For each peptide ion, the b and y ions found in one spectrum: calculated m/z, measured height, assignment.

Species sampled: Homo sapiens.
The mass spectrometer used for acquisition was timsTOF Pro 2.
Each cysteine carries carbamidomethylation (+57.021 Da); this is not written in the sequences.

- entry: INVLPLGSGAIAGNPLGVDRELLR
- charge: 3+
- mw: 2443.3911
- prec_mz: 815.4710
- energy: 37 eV
No.,peak_mz,RelativeIntensity,assignment
1,327.203,41,b3
2,440.287,31,b4
3,537.340,28,b5
4,650.424,24,b6
5,669.878,36,y12++
6,686.431,9,y5
7,707.445,24,b7
8,801.458,18,y6
9,869.484,33,y17++
10,897.995,44,y18++
11,954.537,32,y19++
12,1003.063,100,y20++
13,1059.605,58,y21++
14,1166.161,20,y23++

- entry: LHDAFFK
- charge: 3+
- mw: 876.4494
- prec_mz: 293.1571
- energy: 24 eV
No.,peak_mz,RelativeIntensity,assignment
1,251.150,50,b2
2,294.181,6,y2
3,366.177,59,b3
4,366.179,100,b6++
5,437.214,58,b4
6,441.250,6,y3
7,627.314,54,y5
8,731.351,6,b6

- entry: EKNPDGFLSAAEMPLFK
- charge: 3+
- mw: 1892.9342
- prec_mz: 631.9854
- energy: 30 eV
No.,peak_mz,RelativeIntensity,assignment
1,504.318,75,y4
2,530.259,62,b10++
3,565.777,34,b11++
4,635.359,8,y5
5,744.345,32,b14++
6,764.401,38,y6
7,788.357,79,b7
8,800.887,60,b15++
9,818.906,72,y15++
10,835.438,100,y7
11,906.475,48,y8
12,993.507,61,y9
13,1059.510,6,b10
14,1106.591,36,y10

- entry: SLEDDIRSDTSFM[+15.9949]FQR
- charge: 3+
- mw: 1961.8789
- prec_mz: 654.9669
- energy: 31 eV
No.,peak_mz,RelativeIntensity,assignment
1,330.166,41,b3
2,445.193,39,b4
3,450.246,46,y3
4,458.722,69,b8++
5,560.220,37,b5
6,597.281,27,y4
7,645.798,40,y10++
8,702.340,28,y11++
9,744.350,51,y5
10,759.854,55,y12++
11,817.367,68,y13++
12,830.862,23,b14++
13,831.382,43,y6
14,881.889,100,y14++
15,932.429,26,y7
16,938.431,11,y15++
17,1031.464,34,b9
18,1219.544,26,b11

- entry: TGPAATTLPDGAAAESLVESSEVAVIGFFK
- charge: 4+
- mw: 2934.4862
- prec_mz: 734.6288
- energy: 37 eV
No.,peak_mz,RelativeIntensity,assignment
1,294.181,50,y2
2,398.203,100,b5
3,440.768,81,y8++
4,498.271,78,y4
5,499.251,29,b6
6,600.299,56,b7
7,611.355,29,y5
8,710.424,46,y6
9,713.383,36,b8
10,781.461,20,y7
11,880.529,51,y8
12,982.484,38,b11
13,1009.572,42,y9
14,1053.521,7,b12
15,1096.604,34,y10
16,1124.558,29,b13
17,1183.636,32,y11
18,1312.678,28,y12
19,1411.670,25,b16

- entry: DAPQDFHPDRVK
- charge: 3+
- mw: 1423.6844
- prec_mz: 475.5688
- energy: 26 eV
No.,peak_mz,RelativeIntensity,assignment
1,507.262,34,y8++
2,571.291,37,y9++
3,614.362,48,y5
4,619.817,100,y10++
5,751.421,24,y6
6,811.337,4,b7
7,898.489,13,y7
8,1141.575,15,y9

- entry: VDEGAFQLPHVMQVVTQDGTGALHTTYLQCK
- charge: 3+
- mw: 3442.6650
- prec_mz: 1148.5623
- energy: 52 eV
No.,peak_mz,RelativeIntensity,assignment
1,344.145,100,b3
2,812.397,6,y6
3,913.445,20,y7
4,1026.496,11,b19++
5,1050.504,36,y8
6,1094.526,33,b10
7,1291.646,6,y11
8,1292.636,31,y23++
9,1449.715,43,y13

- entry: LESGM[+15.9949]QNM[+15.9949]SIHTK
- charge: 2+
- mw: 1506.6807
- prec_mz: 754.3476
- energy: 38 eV
No.,peak_mz,RelativeIntensity,assignment
1,385.219,82,y3
2,585.336,93,y5
3,662.281,66,b6
4,732.371,34,y6
5,776.324,49,b7
6,846.414,67,y7
7,923.360,100,b8
8,974.472,56,y8
9,1265.561,47,y11

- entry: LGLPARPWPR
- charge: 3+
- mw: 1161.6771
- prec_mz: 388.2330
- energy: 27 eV
No.,peak_mz,RelativeIntensity,assignment
1,391.725,100,y6++
2,440.251,71,y7++
3,496.793,67,y8++
4,525.304,93,y9++
5,555.304,96,y4
6,705.441,5,b7

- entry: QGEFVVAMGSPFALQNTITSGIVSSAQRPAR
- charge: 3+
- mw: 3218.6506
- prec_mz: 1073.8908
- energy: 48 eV
No.,peak_mz,RelativeIntensity,assignment
1,462.198,92,b4
2,561.267,49,b5
3,660.335,20,b6
4,665.365,7,y13++
5,731.372,13,b7
6,862.413,31,b8
7,872.470,32,y8
8,919.434,44,b9
9,950.024,50,y18++
10,985.543,43,y19++
11,1006.466,30,b10
12,1107.603,52,y21++
13,1151.119,59,y22++
14,1179.630,62,y23++
15,1245.150,95,y24++
16,1280.669,100,y25++
17,1330.203,50,y26++

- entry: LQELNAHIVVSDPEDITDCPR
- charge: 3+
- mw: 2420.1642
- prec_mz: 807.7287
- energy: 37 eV
No.,peak_mz,RelativeIntensity,assignment
1,272.172,24,y2
2,371.193,26,b3
3,432.202,31,y3
4,438.698,40,y7++
5,460.253,26,b8++
6,509.788,36,b9++
7,547.229,28,y4
8,551.745,100,y9++
9,559.322,33,b10++
10,598.320,25,b5
11,609.259,33,y10++
12,648.277,50,y5
13,652.775,29,y11++
14,660.351,24,b12++
15,669.357,17,b6
16,702.309,33,y12++
17,708.878,43,b13++
18,751.843,35,y13++
19,761.361,30,y6
20,773.399,29,b14++
21,806.416,27,b7
22,808.385,51,y14++
23,830.912,37,b15++
24,876.388,44,y7
25,876.915,33,y15++
26,887.455,31,b16++
27,912.433,17,y16++
28,919.500,29,b8
29,969.455,13,y17++
30,995.492,26,b18++
31,1005.431,28,y8
32,1018.568,14,b9
33,1025.997,20,y18++
34,1090.518,50,y19++
35,1102.483,58,y9
36,1117.636,8,b10
37,1154.547,21,y20++
38,1204.668,9,b11
39,1217.510,22,y10
40,1304.542,37,y11
41,1319.695,16,b12

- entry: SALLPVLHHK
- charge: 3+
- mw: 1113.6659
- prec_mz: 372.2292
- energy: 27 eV
No.,peak_mz,RelativeIntensity,assignment
1,272.160,45,b3
2,284.172,70,y2
3,365.722,69,y6++
4,421.231,82,y3
5,484.787,71,b9++
6,534.315,52,y4
7,633.383,100,y5
8,694.450,5,b7
9,730.436,85,y6
10,956.604,31,y8